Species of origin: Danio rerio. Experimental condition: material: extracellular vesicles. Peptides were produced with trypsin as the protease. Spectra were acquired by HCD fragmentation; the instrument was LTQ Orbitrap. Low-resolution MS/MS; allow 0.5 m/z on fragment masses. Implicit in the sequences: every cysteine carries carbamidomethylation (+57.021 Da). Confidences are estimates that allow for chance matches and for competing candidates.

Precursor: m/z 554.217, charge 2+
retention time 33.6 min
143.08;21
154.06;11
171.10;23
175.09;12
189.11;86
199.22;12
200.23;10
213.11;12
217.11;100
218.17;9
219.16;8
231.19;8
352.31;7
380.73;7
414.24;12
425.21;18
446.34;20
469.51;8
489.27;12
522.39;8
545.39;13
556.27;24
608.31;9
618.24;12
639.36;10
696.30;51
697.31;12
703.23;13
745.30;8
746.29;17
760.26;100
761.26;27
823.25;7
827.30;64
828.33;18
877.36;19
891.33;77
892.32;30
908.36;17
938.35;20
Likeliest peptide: SEMGM[Oxidation]MSYR
Certainty: 95%
Modified residues: oxidation on M5 | Chemical formula: C43H70N12O16S3 | Bonds covered: 6 of 8 | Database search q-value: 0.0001 | From protein: Beta-crystallin B1 (crybb1l1, E7F8M1) | Organism: Danio rerio | Order not fixed by the main ion series: S1-E2, S7-Y8
Fragment assignments: y1 (175.09) | y3 (425.21) | y4 (556.27) | y5 (703.23) | y5²⁺ (352.31) | y6 (760.26) | y6²⁺ (380.73) | y7 (891.33) | y7²⁺ (446.34) | b2 (217.11) | a2 (189.11) | prec-H2O²⁺ (545.39) | y6 M+1 (761.26) | y7 M+1 (892.32)